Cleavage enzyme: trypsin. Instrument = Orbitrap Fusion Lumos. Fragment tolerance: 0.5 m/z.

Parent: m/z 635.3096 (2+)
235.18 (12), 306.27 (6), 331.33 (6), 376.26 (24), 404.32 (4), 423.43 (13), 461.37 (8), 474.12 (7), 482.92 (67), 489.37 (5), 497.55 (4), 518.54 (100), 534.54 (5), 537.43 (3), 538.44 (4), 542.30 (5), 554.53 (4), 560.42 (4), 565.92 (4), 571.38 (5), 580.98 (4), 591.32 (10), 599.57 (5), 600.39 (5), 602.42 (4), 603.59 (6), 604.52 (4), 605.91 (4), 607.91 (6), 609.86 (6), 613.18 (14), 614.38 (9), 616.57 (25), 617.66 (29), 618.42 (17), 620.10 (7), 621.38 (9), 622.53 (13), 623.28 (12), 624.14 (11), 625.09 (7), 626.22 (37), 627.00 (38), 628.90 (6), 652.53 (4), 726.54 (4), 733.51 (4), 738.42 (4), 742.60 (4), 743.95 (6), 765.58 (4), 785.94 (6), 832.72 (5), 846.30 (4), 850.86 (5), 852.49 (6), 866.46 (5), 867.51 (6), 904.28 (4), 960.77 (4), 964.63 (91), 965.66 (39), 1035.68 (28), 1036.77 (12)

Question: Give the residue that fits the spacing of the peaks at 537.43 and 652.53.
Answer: The step is 115.10; aspartate (D) has residue mass 115.03 and matches it.

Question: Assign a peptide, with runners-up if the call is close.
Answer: YAAPNTDVQYK
Probability: 99%

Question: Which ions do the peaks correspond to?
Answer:
537.43,y4
652.53,y5
867.51,y7
964.63,y8
482.92,y8²⁺
1035.68,y9
518.54,y9²⁺
235.18,b2
306.27,b3
733.51,b7
489.37,a5
626.22,parent-H2O²⁺
965.66,y8 isotope
1036.77,y9 isotope

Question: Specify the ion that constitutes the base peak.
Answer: The peak at m/z 518.54 is assigned to y9²⁺, which represents the last 9 residues (APNTDVQYK), charge 2+.